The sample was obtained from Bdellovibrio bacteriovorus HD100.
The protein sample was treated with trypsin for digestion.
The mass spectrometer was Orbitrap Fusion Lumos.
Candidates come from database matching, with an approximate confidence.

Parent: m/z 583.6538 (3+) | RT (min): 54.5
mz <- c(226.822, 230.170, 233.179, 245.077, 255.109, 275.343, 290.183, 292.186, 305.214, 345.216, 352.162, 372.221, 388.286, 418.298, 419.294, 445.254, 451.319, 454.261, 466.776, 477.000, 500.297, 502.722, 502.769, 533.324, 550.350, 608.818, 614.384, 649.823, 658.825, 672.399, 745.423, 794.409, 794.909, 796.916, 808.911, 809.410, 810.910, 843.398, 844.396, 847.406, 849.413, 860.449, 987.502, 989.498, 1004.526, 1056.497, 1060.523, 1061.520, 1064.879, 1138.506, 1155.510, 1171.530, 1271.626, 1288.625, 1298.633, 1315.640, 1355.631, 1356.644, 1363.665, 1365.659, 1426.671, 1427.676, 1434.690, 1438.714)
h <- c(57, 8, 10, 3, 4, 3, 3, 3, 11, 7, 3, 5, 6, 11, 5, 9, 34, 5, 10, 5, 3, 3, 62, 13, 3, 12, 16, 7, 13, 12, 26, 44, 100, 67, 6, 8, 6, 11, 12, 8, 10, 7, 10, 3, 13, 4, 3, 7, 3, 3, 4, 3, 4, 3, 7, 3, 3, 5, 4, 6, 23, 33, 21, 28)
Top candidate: (tmtpro)-LDRAEDMYK(tmtpro)
Probability correct: 0.99
Also possible: none found
Bonds covered: 8 of 8
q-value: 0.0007
Protein: Adventurous gliding motility protein T (aglT, Q6MPL6)
Residues the ladder does not order: none
Fragment matches: 305.214 [tag ion], 345.216 [b3++], 372.221 [b4-NH3++], 418.298 [b1], 445.254 [b5++], 451.319 [y1], 502.769 [b6++], 533.324 [b2], 608.818 [y7++], 614.384 [y2], 649.823 [b8++], 672.399 [b3-NH3], 745.423 [y3], 860.449 [y4], 987.502 [b6-NH3], 989.498 [y5], 1004.526 [b6], 1060.523 [y6], 1298.633 [b8]